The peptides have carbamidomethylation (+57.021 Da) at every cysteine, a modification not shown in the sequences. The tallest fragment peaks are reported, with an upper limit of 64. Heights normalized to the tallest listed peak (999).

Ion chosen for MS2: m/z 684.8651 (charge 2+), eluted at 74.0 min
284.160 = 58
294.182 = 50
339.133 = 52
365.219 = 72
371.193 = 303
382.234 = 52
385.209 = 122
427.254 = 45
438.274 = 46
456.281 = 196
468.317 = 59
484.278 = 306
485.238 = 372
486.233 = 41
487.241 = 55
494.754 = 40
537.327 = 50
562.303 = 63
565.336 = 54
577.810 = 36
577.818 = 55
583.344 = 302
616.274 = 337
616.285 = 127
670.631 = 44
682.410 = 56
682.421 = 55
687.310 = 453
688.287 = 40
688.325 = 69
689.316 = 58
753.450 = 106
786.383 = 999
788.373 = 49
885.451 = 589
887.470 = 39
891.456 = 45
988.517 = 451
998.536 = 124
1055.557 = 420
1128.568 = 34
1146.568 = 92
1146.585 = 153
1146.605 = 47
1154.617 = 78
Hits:
* DVVGLVVAMPD[-18.0106]GSK, tentative, 50%
* DVVGLVVAMPDGS[-18.0106]K, tentative, 40%
Too few site-determining ions to place the modification firmly.
Annotated peaks for the first candidate: 485.24 is y(5), 616.27 is y(6), 687.31 is y(7), 786.38 is y(8), 885.45 is y(9), 998.54 is y(10), 1055.56 is y(11), 1154.62 is y(12), 577.82 is y(12)^2, 371.19 is b(4), 484.28 is b(5), 583.34 is b(6), 682.41 is b(7), 753.45 is b(8), 565.34 is b(6)-H2O, 456.28 is a(5)

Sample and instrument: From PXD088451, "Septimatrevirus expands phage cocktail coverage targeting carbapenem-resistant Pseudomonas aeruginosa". Digestion of the proteins employed trypsin. The data come from timsTOF HT.